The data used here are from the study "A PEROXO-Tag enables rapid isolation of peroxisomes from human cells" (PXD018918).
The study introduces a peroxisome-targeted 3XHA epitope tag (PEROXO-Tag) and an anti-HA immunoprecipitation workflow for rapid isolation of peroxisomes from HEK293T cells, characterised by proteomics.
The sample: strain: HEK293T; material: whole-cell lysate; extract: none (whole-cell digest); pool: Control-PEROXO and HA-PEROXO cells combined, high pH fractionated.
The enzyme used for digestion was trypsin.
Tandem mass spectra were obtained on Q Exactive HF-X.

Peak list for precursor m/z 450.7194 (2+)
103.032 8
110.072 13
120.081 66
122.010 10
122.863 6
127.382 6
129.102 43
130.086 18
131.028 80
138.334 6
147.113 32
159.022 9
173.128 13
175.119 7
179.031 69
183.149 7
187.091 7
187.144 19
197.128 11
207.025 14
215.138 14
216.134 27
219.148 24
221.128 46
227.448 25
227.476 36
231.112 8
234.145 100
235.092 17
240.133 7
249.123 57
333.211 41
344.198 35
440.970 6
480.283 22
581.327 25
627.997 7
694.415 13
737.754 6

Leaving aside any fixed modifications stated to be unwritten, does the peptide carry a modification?
Yes; methylthio (MMTS) blocking on C2.

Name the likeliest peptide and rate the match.
1. GC[Methylthio]LTFVSK (confident, 99%)

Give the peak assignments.
120.081 imm(F), 129.102 y1-18, 130.086 y1-17, 147.113 y1, 179.031 a2, 187.144 int. LT-28, 197.128 int. LT-18, 207.025 b2, 215.138 int. LT, 216.134 y2-18, 221.128 int. TF-28, 231.112 int. TF-18, 234.145 y2, 249.123 int. TF, 333.211 y3, 480.283 y4, 581.327 y5, 694.415 y6

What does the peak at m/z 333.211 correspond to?
Ion y3 is the peak at m/z 333.211: the last 3 residues (VSK), charge 1+.

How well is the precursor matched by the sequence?
With a calculated m/z of 450.7195, the error comes to -0.3 ppm.

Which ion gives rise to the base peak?
m/z 234.145 corresponds to y2, i.e. the last 2 residues (SK), charge 1+.